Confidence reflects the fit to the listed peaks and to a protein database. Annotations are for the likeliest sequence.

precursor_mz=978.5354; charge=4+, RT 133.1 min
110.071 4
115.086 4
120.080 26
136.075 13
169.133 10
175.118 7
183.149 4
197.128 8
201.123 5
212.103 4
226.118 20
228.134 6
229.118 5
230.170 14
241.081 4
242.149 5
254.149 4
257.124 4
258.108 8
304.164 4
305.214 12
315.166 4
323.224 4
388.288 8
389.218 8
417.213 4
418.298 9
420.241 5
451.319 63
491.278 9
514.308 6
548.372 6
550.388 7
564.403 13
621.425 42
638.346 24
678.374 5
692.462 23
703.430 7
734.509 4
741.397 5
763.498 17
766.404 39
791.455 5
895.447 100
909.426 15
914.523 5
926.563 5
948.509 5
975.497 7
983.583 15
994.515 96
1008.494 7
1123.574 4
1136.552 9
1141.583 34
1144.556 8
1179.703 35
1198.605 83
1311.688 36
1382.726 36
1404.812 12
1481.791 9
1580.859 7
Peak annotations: 120.080 -> imm. F; 136.075 -> imm. Y; 169.133 -> int. PV-CO; 197.128 -> int. PV; 201.123 -> int. EV-CO; 226.118 -> int. PQ; 228.134 -> int. NI; 229.118 -> int. EV; 242.149 -> int. GLA; 254.149 -> int. PVG; 257.124 -> int. AGQ; 258.108 -> int. QE; 304.164 -> int. VFG; 305.214 -> whole tag; 315.166 -> int. SNI; 389.218 -> int. FGLA; 417.213 -> int. PVGY; 420.241 -> b1; 451.319 -> y1; 491.278 -> b2; 564.403 -> y2; 621.425 -> y3; 638.346 -> b3; 692.462 -> y4; 763.498 -> y5; 766.404 -> b4; 895.447 -> b5; 926.563 -> y6; 983.583 -> y7; 994.515 -> b6; 1123.574 -> b7-H2O; 1141.583 -> b7; 1179.703 -> y9; 1198.605 -> b8; 1311.688 -> b9; 1382.726 -> b10; 1404.812 -> y11; 1481.791 -> b11; 1580.859 -> b12
Top candidate: (tmtpro)-DAFQEVFGLAVVVGEAGQSNIAPQPVGYAAGLK(tmtpro), confident
Calculated mass: 3910.1126 Da
Precursor mass error: -0.0 ppm
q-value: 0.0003
Source protein: Protein PRRC1 (Prrc1, Q3UPH1)
Residues: 273-305
Organism: Mus musculus
Neutral mass: 3910.112 Da
Stretches of unproven order: V13-A22, P23-Q24, P25-V26

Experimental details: Biological source: Mus musculus. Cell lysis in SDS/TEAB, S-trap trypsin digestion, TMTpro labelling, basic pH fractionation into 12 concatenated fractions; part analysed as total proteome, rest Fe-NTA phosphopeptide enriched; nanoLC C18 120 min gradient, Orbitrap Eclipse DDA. Conditions of this sample: material: chondrocytes; extract: total protein (unenriched); fraction: 01. The digest was prepared with trypsin.